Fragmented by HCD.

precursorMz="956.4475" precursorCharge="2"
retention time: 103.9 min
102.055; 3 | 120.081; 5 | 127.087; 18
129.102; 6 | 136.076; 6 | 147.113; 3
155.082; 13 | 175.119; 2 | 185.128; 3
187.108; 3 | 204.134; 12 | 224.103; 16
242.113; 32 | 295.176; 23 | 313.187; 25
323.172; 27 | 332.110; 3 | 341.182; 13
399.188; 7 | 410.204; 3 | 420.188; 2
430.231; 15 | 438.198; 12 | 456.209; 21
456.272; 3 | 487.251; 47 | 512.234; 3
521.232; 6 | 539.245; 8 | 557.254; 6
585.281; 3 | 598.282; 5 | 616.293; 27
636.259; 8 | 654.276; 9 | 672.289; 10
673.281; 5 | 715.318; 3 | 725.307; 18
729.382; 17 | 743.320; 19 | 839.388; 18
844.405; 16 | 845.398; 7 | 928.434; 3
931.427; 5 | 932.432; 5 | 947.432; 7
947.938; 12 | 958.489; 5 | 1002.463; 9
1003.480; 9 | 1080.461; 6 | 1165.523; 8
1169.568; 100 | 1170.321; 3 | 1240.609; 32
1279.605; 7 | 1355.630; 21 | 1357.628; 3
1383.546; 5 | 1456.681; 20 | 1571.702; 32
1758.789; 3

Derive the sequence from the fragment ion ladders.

Since the precursor at m/z 956.4475 has charge 2+, its neutral mass is 1910.880 Da.

y ions in order from the C-terminus, measured from water plus a proton (19.018):
y1 147.113: +128.095 = K
y2 204.134: +57.021 = G
y4 430.231: +226.097 = tentatively E + P, order unknown
y5 487.251: +57.020 = G
y6 616.293: +129.042 = E
y7 729.382: +113.089 = L/I
y8 844.405: +115.023 = D
y(n) 1169.568: +325.163 = an unassigned stretch
y(n) 1240.609: +71.041 = A
y(n) 1355.630: +115.021 = D
y(n) 1456.681: +101.051 = T
y(n) 1571.702: +115.021 = D
Beyond the last y ion, up to the whole peptide (MH+): 340.19 = an unassigned stretch

b ions read from the N-terminal end; the starting point is a proton (1.007):
b2 155.082: +154.075 = tentatively G + P, order unknown
b3 242.113: +87.031 = S
b4 341.182: +99.069 = V
b5 456.209: +115.027 = D
b6 557.254: +101.045 = T
b7 672.289: +115.035 = D
b8 743.320: +71.031 = A

That gives {154.075}SVDTDA{325.163}DLEG{226.097}GK; these steps do not settle the rest. L is written for L/I.

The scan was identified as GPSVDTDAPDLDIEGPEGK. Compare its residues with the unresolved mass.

154.075 = GP (calculated 154.074)
325.163 = PDL (calculated 325.164)
226.097 = PE (calculated 226.095)
Calculated mass 1910.875 Da; observed 1910.880 Da.

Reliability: 0.99
What each peak is: immonium E (102.055), a2 (127.087), y1-18 (129.102), y1 (147.113), b2 (155.082), y2-17 (187.108), y2 (204.134), b3-18 (224.103), b3 (242.113), a4 (313.187), b4-18 (323.172), internal-DTD (332.110), b4 (341.182), internal-PSVD (399.188), y4 (430.231), b5-18 (438.198), b5 (456.209), y5 (487.251), b6-18 (539.245), b6 (557.254), y11^2+ (585.281), y6-18 (598.282), y6 (616.293), b7-18 (654.276), b7 (672.289), b8-18 (725.307), y7 (729.382), b8 (743.320), y8 (844.405), parent-18^2+ (947.432), parent-17^2+ (947.938), y11 (1169.568), y12 (1240.609), y13 (1355.630), y14 (1456.681), y15 (1571.702)